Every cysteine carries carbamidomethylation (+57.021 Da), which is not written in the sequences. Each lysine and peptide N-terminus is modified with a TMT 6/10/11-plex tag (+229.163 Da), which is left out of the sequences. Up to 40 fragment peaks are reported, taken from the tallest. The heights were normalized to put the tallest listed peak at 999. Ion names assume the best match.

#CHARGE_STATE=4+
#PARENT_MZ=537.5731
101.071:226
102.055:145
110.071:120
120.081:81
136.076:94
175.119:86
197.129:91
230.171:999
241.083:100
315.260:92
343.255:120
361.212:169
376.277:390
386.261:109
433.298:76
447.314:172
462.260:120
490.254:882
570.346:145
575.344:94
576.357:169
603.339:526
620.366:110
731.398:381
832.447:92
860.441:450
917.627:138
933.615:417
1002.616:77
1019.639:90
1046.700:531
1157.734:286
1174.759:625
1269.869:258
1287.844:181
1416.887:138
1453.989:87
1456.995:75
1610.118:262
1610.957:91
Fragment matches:
m/z 376.277: y1
m/z 447.314: y2
m/z 576.357: y3
m/z 933.615: y4
m/z 1046.700: y5
m/z 1174.759: y6
m/z 1287.844: y7
m/z 1416.887: y8
m/z 361.212: b1
m/z 490.254: b2
m/z 603.339: b3
m/z 731.398: b4
m/z 860.441: b5
m/z 1157.734: y6-NH3
m/z 462.260: a2
m/z 575.344: a3
m/z 832.447: a5
m/z 101.071: imm(Q)
m/z 102.055: imm(E)
m/z 230.171: whole tag
Rank 1: MELQEIQLKEAK
Estimated confidence: uncertain
Alternative assignments: MEIQEIQLKEAK (uncertain)
I/L variants: identical fragment masses.
Neutral mass: 2146.263 Da

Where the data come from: In terms of species, the sample is from Homo sapiens. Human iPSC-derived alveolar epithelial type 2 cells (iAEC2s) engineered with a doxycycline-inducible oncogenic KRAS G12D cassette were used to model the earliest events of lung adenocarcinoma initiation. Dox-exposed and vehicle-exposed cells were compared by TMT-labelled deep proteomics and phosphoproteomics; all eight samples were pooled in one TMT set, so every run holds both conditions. Conditions of this sample: strain: iPSC line with NKX2-1 GFP and SFTPC tdTomato reporters; material: iPSC-derived alveolar epithelial type 2 cells; genotype: doxycycline-inducible KRAS G12D in AAVS1; extract: whole proteome; tmt mix: doxycycline vs vehicle. Cleaved with trypsin. Instrument for these spectra: Q Exactive HF-X. Processing: isotope clusters collapsed and converted to charge 1; other peaks left as measured.